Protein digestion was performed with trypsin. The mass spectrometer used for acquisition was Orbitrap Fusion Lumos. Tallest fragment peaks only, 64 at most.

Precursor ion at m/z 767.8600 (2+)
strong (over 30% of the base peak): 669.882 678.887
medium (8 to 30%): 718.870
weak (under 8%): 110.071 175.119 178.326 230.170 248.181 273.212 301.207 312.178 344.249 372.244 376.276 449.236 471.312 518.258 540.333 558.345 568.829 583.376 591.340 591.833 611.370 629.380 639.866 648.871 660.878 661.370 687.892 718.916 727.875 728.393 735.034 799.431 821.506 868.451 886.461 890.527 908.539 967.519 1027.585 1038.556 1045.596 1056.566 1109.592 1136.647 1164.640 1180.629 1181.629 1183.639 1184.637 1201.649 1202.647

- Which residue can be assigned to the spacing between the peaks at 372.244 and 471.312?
  The gap is 99.068, which matches valine (V), residue mass 99.068.

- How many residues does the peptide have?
  11 residues long.

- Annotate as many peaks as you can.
  175.119 -> y1; 312.178 -> y2; 449.236 -> y3; 301.207 -> b1; 372.244 -> b2; 471.312 -> b3; 518.258 -> y4-H3PO4; 728.393 -> y6-H3PO4; 799.431 -> y7-H3PO4; 540.333 -> b4-H3PO4; 611.370 -> b5-H3PO4; 821.506 -> b7-H3PO4; 273.212 -> a1; 344.249 -> a2; 718.870 -> parent-H3PO4(2+); 110.071 -> immonium H; 230.170 -> tag ion

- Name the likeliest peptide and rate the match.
  [+229.1629]-AAVS[+79.9663]APLS[+79.9663]HHR
Probability correct: 99%
Alternative assignments: none

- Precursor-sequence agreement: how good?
  The mass error is -0.2 ppm, as the calculated m/z is 767.8601.

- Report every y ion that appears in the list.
  y1, y2 and y3.

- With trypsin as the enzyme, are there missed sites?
  The peptide contains none.